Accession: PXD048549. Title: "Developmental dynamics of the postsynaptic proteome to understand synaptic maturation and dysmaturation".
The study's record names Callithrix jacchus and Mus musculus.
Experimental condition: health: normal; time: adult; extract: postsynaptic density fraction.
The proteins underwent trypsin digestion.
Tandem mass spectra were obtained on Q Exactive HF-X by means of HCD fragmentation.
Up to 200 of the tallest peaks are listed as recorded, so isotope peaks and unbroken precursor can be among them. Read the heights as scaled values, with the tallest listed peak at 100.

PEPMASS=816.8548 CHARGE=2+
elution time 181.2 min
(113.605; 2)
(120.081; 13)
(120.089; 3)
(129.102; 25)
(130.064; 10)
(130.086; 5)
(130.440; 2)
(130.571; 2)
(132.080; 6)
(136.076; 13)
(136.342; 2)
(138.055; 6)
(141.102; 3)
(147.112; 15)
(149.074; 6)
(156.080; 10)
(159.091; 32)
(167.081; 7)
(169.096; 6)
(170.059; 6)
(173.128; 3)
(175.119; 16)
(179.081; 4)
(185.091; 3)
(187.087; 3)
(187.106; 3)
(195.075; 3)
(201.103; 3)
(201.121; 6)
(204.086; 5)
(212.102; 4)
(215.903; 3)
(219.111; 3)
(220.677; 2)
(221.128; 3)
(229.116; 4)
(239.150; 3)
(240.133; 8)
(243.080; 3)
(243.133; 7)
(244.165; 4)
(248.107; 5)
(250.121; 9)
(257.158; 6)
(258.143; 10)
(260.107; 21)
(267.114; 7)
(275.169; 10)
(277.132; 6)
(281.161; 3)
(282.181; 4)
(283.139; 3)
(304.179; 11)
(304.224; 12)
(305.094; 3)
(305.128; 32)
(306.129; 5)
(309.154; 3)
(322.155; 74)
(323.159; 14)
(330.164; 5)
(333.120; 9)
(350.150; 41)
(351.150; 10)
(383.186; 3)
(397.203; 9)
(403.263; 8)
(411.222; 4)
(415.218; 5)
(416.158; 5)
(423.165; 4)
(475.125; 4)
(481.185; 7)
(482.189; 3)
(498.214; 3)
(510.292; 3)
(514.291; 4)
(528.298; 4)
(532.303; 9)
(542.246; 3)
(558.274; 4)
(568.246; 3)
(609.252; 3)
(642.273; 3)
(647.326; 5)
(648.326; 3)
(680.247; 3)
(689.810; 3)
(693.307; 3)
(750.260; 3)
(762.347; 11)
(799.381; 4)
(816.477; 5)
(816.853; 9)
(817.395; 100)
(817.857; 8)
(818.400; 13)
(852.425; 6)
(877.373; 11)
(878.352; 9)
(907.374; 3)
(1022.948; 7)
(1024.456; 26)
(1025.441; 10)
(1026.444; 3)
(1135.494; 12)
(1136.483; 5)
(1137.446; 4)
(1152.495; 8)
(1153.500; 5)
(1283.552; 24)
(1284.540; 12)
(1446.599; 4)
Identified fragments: 322.155 [a(2)], 350.150 [b(2)], 159.091 [immonium W], 1024.456 [y(8)], 129.102 [y(1)-H2O], 1283.552 [y(10)], 147.112 [y(1)], 323.159 [a(2) M+1], 136.076 [immonium Y], 120.081 [immonium F], 1135.494 [y(9)-NH3], 877.373 [y(7)], 762.347 [y(6)], 258.143 [y(2)-NH3], 275.169 [y(2)], 351.150 [b(2) M+1], 532.303 [y(4)], 1152.495 [y(9)], 403.263 [y(3)], 481.185 [b(3)], 257.158 [y(2)-H2O], 647.326 [y(5)], 130.086 [y(1)-NH3], 1153.500 [y(9) M+1], 475.125 [internal DDDE], 423.165 [internal YMQ], 1446.599 [y(11)], 514.291 [y(4)-H2O], 609.252 [b(4)], 642.273 [y(10)^2], 568.246 [y(9)-NH3^2], 648.326 [y(5) M+1], 482.189 [b(3) M+1]
Top hit: WYMQFDDDEKQK (confidence 99%)
Chemical formula: C73H101N17O24S
Precursor error: +1.5 ppm
Bonds covered: 11 of 11
Measured neutral mass: 1631.695 Da
Stretches of unproven order: none